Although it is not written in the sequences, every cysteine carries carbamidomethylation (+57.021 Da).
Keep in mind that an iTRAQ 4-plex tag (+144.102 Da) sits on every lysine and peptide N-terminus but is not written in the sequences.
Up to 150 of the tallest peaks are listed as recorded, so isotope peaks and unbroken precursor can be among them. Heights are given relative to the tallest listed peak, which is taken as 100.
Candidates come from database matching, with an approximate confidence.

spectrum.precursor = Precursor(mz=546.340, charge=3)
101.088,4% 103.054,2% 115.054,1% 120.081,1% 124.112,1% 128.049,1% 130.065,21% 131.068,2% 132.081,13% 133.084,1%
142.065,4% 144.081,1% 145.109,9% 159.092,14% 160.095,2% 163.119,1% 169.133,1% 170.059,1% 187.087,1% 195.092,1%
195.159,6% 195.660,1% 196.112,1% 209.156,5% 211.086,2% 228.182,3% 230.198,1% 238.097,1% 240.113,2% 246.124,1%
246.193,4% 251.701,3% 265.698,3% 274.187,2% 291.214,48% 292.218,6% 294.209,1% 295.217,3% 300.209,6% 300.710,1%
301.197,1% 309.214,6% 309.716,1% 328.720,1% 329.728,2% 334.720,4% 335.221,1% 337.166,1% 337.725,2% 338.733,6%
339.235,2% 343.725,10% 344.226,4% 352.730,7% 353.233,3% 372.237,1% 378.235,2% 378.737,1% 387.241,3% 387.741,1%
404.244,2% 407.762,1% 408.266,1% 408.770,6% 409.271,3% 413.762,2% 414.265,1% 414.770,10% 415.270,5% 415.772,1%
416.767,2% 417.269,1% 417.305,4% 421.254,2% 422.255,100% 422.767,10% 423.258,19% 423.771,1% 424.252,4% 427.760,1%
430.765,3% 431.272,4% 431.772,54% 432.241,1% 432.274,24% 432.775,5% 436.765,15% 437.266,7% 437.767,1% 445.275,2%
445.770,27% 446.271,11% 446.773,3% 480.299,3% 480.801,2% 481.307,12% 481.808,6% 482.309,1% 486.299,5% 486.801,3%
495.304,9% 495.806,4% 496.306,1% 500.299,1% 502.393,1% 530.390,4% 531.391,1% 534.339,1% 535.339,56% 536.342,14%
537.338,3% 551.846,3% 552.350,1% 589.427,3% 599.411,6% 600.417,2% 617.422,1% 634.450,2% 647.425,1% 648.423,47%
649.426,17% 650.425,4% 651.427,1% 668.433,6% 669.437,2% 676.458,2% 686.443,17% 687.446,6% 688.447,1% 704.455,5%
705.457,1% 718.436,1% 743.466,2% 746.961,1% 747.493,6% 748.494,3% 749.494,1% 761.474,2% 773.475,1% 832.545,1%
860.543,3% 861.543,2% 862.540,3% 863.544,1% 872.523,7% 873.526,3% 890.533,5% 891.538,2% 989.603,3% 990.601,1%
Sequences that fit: {"KLSSWVLLMK": 0.99}
Modifications: only the fixed ones
Elemental formula: C69[13C]9H133N16[15N]3O16S
Monoisotopic mass: 1636.0111 Da
Share of listed intensity explained: 64%
Cleavages seen: 9 of 9
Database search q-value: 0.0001
Precursor neutral mass: 1635.998 Da
Fragment annotation: {"145.109": "intact tag", "159.092": "imm(W)", "160.095": "imm(W) iso1", "209.156": "b1++", "265.698": "b2++", "274.187": "y1-NH3", "291.214": "y1", "292.218": "y1 iso1", "300.209": "b3-H2O++", "300.710": "b3-H2O++ iso1", "309.214": "b3++", "309.716": "b3++ iso1", "343.725": "b4-H2O++", "344.226": "b4-H2O++ iso1", "352.730": "b4++", "353.233": "b4++ iso1", "404.244": "y2-H2O", "417.305": "b1", "422.255": "y2", "423.258": "y2 iso1", "436.765": "b5-H2O++", "437.266": "b5-H2O++ iso1", "437.767": "b5-H2O++ iso2", "445.770": "b5++", "446.271": "b5++ iso1", "446.773": "b5++ iso2", "486.299": "b6-H2O++", "486.801": "b6-H2O++ iso1", "495.304": "b6++", "495.806": "b6++ iso1", "496.306": "b6++ iso2", "502.393": "a2", "530.390": "b2", "531.391": "b2 iso1", "535.339": "y3", "536.342": "y3 iso1", "551.846": "b7++", "552.350": "b7++ iso1", "589.427": "a3", "599.411": "b3-H2O", "600.417": "b3-H2O iso1", "617.422": "b3", "648.423": "y4", "649.426": "y4 iso1", "650.425": "y4 iso2", "651.427": "y4 iso3", "676.458": "a4", "686.443": "b4-H2O", "687.446": "b4-H2O iso1", "688.447": "b4-H2O iso2", "704.455": "b4", "705.457": "b4 iso1", "747.493": "y5", "748.494": "y5 iso1", "749.494": "y5 iso2", "862.540": "a5", "863.544": "a5 iso1", "872.523": "b5-H2O", "873.526": "b5-H2O iso1", "890.533": "b5", "891.538": "b5 iso1", "989.603": "b6", "990.601": "b6 iso1"}

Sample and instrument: Source species: Homo sapiens. The sample: material: brain vessel tissue; groups in itraq mix: control and three intracranial aneurysm subgroups (pooled). Peptides were produced with trypsin as the protease. How were the spectra acquired? On LTQ Orbitrap, using HCD.